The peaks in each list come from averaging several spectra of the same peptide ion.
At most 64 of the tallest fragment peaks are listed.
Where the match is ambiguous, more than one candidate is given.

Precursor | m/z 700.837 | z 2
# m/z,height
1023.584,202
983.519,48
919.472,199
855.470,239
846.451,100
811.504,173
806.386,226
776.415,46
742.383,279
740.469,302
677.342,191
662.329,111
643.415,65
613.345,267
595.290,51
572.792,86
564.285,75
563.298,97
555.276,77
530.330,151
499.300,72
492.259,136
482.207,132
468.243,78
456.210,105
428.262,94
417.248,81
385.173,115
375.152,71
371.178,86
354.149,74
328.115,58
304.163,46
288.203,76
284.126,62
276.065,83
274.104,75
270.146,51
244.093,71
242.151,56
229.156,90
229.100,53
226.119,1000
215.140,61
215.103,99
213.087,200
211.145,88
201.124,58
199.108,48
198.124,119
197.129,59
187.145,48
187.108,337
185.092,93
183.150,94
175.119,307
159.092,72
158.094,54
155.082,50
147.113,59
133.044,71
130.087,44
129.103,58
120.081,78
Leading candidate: C(pyrocam)LPQLENAGM(ox)LR
Probability: 99%
From protein: Ribosome-binding ATPase YchF (ychF, P0ABU2) | Position in protein: 168-179 | Protein's organism: Escherichia coli | Order not shown by the fragments: C1-L2, G9-M10
Interpreted peaks: 158.094 (y1-NH3) | 175.119 (y1) | 229.100 (a2) | 288.203 (y2) | 354.149 (b3) | 428.262 (y4-CH4SO) | 468.243 (internal-PQLE) | 482.207 (b4) | 492.259 (y4) | 499.300 (y5-CH4SO) | 563.298 (y5) | 564.285 (y10-NH3++) | 572.792 (y10++) | 595.290 (b5) | 613.345 (y6-CH4SO) | 677.342 (y6) | 742.383 (y7-CH4SO) | 806.386 (y7) | 855.470 (y8-CH4SO) | 919.472 (y8) | 983.519 (y9-CH4SO)

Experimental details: organism=Escherichia coli. Note that fragmentation was by HCD.